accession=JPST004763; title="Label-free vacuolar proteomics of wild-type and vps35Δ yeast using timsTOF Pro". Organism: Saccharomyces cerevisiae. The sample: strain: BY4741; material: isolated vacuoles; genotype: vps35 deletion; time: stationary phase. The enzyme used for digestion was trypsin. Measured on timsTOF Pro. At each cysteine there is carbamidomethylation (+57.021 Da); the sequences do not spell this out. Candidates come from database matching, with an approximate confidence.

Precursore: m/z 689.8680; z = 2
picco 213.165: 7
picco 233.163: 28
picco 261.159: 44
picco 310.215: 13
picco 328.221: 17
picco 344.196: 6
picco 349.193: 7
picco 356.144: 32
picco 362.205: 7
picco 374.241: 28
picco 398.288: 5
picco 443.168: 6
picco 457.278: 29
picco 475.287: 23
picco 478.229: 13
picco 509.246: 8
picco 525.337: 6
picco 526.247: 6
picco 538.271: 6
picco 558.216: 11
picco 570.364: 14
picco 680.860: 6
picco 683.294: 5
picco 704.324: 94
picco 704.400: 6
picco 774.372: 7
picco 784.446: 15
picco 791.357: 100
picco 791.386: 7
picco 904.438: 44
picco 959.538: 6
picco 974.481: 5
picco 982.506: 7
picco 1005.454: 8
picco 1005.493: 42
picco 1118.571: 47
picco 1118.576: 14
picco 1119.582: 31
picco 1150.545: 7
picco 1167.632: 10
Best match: FIITLSPEEMAK (confidence 0.99)
Chemical formula: C63H103N13O19S; Calculated monoisotopic mass: 1377.7214 Da; Share of listed intensity explained: 70%; Cleavages seen: 7 of 11; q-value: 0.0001; Protein match: DNA topoisomerase 2 (TOP2, P06786); Location: 943-954; Residues the ladder does not order: F1-I2, P7-E8, M10-K12
Peak annotations:
a(2): 233.163
b(2): 261.159
IIT internal: 328.221
y(3): 349.193
PEE internal: 356.144
b(3): 374.241
b(4)-H2O: 457.278
b(4): 475.287
y(4): 478.229
PEEMA internal: 558.216
b(5)-H2O: 570.364
prec-H2O^2: 680.860
y(6): 704.324
y(7): 791.357
y(8): 904.438
y(9): 1005.493
y(10): 1118.576